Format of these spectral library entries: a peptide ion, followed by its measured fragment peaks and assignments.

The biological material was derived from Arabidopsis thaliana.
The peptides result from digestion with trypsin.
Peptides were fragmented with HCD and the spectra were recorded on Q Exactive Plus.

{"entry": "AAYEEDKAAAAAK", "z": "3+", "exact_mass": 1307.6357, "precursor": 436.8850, "mz": [101.071, 102.055, 110.072, 115.087, 119.049, 129.102, 130.086, 136.076, 143.081, 147.112, 157.133, 175.119, 185.128, 196.144, 197.128, 202.085, 207.113, 214.119, 218.150, 224.140, 226.118, 235.107, 241.081, 244.130, 265.118, 285.156, 289.188, 293.113, 360.230, 426.198, 428.727, 431.261, 493.251, 502.306, 573.311, 630.391, 688.338, 745.416, 874.453, 1003.496], "intensity": [429, 695, 872, 5190, 551, 5912, 2519, 9999, 2212, 2849, 1916, 1046, 511, 739, 1012, 665, 1889, 670, 1405, 598, 816, 497, 428, 627, 2500, 487, 639, 1130, 816, 434, 689, 1143, 801, 1116, 508, 556, 961, 737, 579, 465], "label": ["", "immonium E", "", "a2", "", "y1-H2O", "y1-NH3", "immonium Y", "b2", "y1", "", "", "", "", "", "", "int AY-CO", "int AAA", "y2", "", "", "int AY", "", "int DK", "int YE-CO", "int AAAA", "y3", "int YE", "y4", "", "y9-H2O^2+", "y5", "y10-H2O^2+", "y6", "", "y7", "", "y8", "y9", "y10"]}
Posterior probability: 99%

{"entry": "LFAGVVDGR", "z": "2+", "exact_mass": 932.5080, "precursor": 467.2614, "mz": [101.071, 102.055, 104.053, 110.071, 112.087, 115.087, 116.071, 120.081, 129.102, 130.065, 130.086, 136.076, 143.118, 147.112, 150.058, 158.092, 169.133, 175.119, 187.144, 191.118, 197.128, 201.087, 201.123, 212.102, 215.114, 219.113, 228.134, 232.140, 233.164, 261.159, 325.187, 330.140, 347.167, 429.209, 446.235, 533.283, 545.303, 602.325, 673.361, 820.431], "intensity": [330, 377, 435, 1182, 357, 318, 325, 9999, 1830, 280, 389, 1058, 418, 453, 367, 671, 332, 1600, 252, 558, 429, 258, 742, 406, 358, 299, 767, 5512, 4367, 1507, 460, 467, 507, 281, 917, 274, 320, 2084, 4782, 790], "label": ["", "", "", "", "immonium R-NH3", "", "", "immonium F", "", "", "", "", "", "", "", "y1-NH3", "", "y1", "", "int FA-CO", "", "", "", "", "y2-NH3", "int FA", "int AGV", "y2", "a2", "b2", "", "y3-NH3", "y3", "y4-NH3", "y4", "", "y5", "y6", "y7", "y8"]}
Posterior probability: 99%